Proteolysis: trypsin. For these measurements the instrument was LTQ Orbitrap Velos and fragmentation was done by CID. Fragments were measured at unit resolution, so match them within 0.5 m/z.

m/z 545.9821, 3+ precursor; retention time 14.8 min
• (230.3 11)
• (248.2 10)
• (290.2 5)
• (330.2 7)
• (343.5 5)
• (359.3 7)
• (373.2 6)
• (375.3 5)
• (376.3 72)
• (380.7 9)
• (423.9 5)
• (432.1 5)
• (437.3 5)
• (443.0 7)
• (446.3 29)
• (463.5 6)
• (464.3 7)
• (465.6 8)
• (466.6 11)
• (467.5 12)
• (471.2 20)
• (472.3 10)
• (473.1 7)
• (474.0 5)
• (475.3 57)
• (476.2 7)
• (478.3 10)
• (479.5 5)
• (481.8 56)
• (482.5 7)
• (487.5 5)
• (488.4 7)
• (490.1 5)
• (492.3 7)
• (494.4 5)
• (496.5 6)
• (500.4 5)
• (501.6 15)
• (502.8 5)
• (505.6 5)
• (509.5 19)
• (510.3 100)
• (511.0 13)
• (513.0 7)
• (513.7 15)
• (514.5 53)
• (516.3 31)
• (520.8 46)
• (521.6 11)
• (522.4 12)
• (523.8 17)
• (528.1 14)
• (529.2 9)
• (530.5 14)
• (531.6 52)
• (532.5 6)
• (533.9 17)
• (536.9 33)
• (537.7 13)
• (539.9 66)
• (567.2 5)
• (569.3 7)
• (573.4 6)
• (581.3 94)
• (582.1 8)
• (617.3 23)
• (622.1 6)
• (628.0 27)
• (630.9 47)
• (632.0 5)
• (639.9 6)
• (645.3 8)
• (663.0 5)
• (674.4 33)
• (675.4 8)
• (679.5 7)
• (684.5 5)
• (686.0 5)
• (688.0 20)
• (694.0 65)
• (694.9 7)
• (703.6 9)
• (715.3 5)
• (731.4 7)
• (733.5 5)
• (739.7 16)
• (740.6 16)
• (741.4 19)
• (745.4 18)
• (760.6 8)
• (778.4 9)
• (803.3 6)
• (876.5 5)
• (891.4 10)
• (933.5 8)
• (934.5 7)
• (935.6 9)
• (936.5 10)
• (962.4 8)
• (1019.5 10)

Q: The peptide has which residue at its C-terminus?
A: That is lysine (K).

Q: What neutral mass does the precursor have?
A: 1634.924 Da, the result of (m/z minus 1.00728) times 3.

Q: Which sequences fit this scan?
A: (+229.16)-RGSETMAGAAVK(+229.16) (confidence 99%)

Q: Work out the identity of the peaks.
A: y6++ = 373.2; y1+ = 376.3; b5++ = 380.7; b6++ = 446.3; y2+ = 475.3; y2+ iso1 = 476.2; b7++ = 481.8; b8++ = 510.3; b9-H2O++ = 536.9; prec-H2O+++ = 539.9; b10++ = 581.3; b11++ = 630.9; y5+ = 674.4; y5+ iso1 = 675.4; y6+ = 745.4; y7+ = 876.5; b6+ = 891.4; b8+ = 1019.5

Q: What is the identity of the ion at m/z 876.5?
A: The m/z 876.5 peak is y7+, meaning the last 7 residues (MAGAAVK), charge 1+.